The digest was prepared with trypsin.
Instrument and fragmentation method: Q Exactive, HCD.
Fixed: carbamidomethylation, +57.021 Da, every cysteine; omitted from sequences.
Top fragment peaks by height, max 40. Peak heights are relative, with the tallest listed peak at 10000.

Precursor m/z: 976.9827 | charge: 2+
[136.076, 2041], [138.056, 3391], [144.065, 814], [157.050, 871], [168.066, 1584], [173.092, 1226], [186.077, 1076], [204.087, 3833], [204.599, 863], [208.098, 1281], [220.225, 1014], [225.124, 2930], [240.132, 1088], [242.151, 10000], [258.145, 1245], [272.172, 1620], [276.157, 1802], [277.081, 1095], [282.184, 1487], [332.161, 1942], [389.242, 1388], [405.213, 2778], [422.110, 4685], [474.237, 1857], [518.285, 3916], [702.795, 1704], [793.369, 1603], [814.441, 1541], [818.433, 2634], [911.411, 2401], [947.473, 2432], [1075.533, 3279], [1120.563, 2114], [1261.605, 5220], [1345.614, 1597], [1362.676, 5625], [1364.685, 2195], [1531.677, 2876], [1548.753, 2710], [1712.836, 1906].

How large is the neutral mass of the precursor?
1951.951 Da, found by subtracting 1.00728 from the m/z and multiplying the difference by 2.

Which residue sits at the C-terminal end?
Lysine (K)

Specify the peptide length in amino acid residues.
Residues: 16.

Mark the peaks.
ion	m/z
b2	242.151
y11	1362.676
y10	1261.605
y4	518.285
y9	1075.533
b2-NH3	225.124
b3	405.213
y13	1548.753
y7	818.433
y8	947.473
Y immonium	136.076
y8^2	474.237
y2	276.157
y11-NH3	1345.614
y3	389.242
y2-H2O	258.145

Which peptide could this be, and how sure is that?
IQYSVTWQENSVEIEK [99%]

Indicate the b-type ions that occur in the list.
b2 and b3.

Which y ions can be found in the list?
y2, y3, y4, y7, y8, y9, y10, y11 and y13.

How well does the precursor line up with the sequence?
Calc. m/z 976.9836, error -1.0 ppm.